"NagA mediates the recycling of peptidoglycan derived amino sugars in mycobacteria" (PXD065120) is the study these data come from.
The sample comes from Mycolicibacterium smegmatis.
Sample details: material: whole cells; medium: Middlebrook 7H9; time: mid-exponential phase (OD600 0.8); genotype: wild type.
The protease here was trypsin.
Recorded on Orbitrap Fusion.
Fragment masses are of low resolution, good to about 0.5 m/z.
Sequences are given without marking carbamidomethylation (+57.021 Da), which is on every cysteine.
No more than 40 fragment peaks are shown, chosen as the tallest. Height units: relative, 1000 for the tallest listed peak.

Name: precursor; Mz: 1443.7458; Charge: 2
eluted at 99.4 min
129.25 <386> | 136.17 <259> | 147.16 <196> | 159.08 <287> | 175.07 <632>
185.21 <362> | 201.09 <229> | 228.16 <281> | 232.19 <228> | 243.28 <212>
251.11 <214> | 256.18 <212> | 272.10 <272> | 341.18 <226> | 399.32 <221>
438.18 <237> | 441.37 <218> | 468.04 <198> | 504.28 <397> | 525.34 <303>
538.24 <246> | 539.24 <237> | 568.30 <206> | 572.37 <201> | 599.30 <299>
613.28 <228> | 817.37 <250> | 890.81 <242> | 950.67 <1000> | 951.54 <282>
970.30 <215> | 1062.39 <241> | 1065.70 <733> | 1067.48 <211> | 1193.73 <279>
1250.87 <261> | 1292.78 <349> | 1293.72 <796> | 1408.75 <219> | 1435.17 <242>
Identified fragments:
y1 175.07
y4 504.28
y10 1193.73
y11 1292.78
b2 185.21
b3 256.18
b5 525.34
b12 1293.72
b13 1408.75
y22-H2O++ 1250.87
a3 228.16
a4 341.18
y8 or b9 950.67
y9 or b10 1065.70
precursor-H2O++ 1435.17
Sequence: LAAIRPSQIDLDDADVKDFVAEISER
Certainty: high
Modified residues: none; Elemental formula: C125H204N34O44; Theoretical neutral mass: 2885.4771 Da; From protein: Fatty acid synthase (MSMEI_4637, I7GCU8); Position in protein: 1500-1525; Taxon: Mycolicibacterium smegmatis; Order not shown by the fragments: L1-A2, I4-R5, P6-D12, A14-D15, K17-E22, I23-E25